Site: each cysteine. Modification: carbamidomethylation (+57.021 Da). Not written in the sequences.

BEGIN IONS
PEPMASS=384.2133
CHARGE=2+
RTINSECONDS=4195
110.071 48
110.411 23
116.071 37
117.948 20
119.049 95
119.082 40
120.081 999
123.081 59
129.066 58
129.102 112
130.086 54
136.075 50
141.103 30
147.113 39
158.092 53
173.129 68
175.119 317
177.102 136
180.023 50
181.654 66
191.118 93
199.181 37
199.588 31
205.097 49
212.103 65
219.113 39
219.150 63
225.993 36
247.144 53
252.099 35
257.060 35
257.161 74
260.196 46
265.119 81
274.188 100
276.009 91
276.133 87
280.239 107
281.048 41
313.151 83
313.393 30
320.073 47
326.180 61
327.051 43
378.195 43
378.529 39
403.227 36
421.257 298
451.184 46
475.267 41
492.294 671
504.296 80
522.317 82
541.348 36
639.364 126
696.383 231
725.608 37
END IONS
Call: AGFAFVR
Probability: 99%
Explained intensity: 63%
Bonds covered: 6 of 6
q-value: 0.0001
From protein: Bifunctional AAC/APH (Rv3225c, O05841)
Precursor neutral mass: 766.412 Da
Stretches of unproven order: none
Assignments:
m/z 120.081: imm F
m/z 129.066: b2
m/z 158.092: y1-NH3
m/z 175.119: y1
m/z 177.102: int(GF-CO)
m/z 191.118: int(FA-CO)
m/z 205.097: int(GF)
m/z 219.113: int(FA)
m/z 219.150: int(FV-CO)
m/z 247.144: int(FV)
m/z 257.161: y2-NH3
m/z 274.188: y2
m/z 276.133: b3
m/z 421.257: y3
m/z 475.267: y4-NH3
m/z 492.294: y4
m/z 639.364: y5
m/z 696.383: y6

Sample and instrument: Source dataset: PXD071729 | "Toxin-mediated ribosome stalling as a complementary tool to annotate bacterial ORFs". Organism(s): Mycobacterium tuberculosis H37Rv. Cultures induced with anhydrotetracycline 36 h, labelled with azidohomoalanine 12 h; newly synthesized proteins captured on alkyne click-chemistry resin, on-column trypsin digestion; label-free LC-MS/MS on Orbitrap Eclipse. Cleaved with trypsin. The instrument was Orbitrap Eclipse.